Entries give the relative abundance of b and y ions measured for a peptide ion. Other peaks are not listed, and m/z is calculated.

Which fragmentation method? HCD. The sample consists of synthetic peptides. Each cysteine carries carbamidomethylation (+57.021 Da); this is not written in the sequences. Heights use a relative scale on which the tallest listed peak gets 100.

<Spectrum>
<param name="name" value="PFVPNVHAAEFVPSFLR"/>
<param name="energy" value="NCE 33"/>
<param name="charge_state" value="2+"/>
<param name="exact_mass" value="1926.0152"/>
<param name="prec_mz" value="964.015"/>
<mz>175.119 245.128 288.203 344.197 441.250 522.303 555.293 619.356 637.338 654.361 686.872 718.425 743.894 791.420 792.420 841.954 862.457 865.493 933.494 994.536 1062.537 1065.573 1136.610 1209.605 1273.669 1308.674 1372.737 1486.780 1583.833 1682.901</mz>
<intensity>13 100 3 26 2 2 5 45 18 10 4 11 3 8 66 10 2 23 3 23 3 59 77 6 80 4 11 10 67 2</intensity>
<label>"y1" "b2" "y2" "b3" "b4" "y4" "b5" "y5" "y11²⁺" "b6" "y12²⁺" "y6" "y13²⁺" "b7" "y14²⁺" "y15²⁺" "b8" "y7" "b9" "y8" "b10" "y9" "y10" "b11" "y11" "b12" "y12" "y13" "y14" "y15"</label>
</Spectrum>

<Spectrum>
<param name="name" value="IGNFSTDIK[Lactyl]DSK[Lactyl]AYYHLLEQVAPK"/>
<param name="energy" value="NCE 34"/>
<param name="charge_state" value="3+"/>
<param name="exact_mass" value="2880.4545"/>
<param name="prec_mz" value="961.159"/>
<mz>147.113 171.113 244.166 285.156 315.203 414.271 432.224 517.803 519.256 542.330 582.283 599.335 620.304 625.799 671.372 680.867 716.385 735.331 784.456 816.443 848.415 859.959 897.540 917.473 1017.531 1034.599 1048.531 1074.073 1131.586 1163.558 1170.573 1182.110 1197.663 1225.626 1250.590 1299.160 1360.726 1431.763 1521.743 1631.879 1718.911 1833.938</mz>
<intensity>17 17 100 62 37 7 10 5 3 11 1 1 2 1 12 3 5 6 15 2 3 10 16 11 19 23 4 6 8 4 5 8 21 12 7 2 18 19 3 3 7 8</intensity>
<label>"y1" "b2" "y2" "b3" "y3" "y4" "b4" "y9²⁺" "b5" "y5" "b10²⁺" "y10²⁺" "b6" "b11²⁺" "y6" "y11²⁺" "y12²⁺" "b7" "y7" "y13²⁺" "b8" "y14²⁺" "y8" "y15²⁺" "y16²⁺" "y9" "b9" "y17²⁺" "y18²⁺" "b10" "b19²⁺" "y19²⁺" "y10" "y20²⁺" "b11" "y21²⁺" "y11" "y12" "b13" "y13" "y14" "y15"</label>
</Spectrum>

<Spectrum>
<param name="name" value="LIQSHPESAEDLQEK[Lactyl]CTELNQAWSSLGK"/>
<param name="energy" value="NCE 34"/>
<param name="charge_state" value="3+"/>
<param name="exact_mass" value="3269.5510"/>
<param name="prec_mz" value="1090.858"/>
<mz>147.113 204.134 227.175 317.218 355.234 404.250 442.266 491.282 579.325 604.283 677.362 748.399 805.420 876.457 889.434 892.452 963.489 990.500 1092.532 1103.584 1207.559 1232.627 1320.643 1333.675 1448.702 1577.744 1777.860</mz>
<intensity>27 81 17 34 10 48 16 100 35 21 69 54 8 25 12 14 14 65 32 38 100 26 53 31 41 55 16</intensity>
<label>"y1" "y2" "b2" "y3" "b3" "y4" "b4" "y5" "b5" "b11²⁺" "y6" "y7" "b7" "y8" "b15²⁺" "b8" "b9" "y9" "b10" "y10" "b11" "y11" "b12" "y12" "b13" "b14" "b15"</label>
</Spectrum>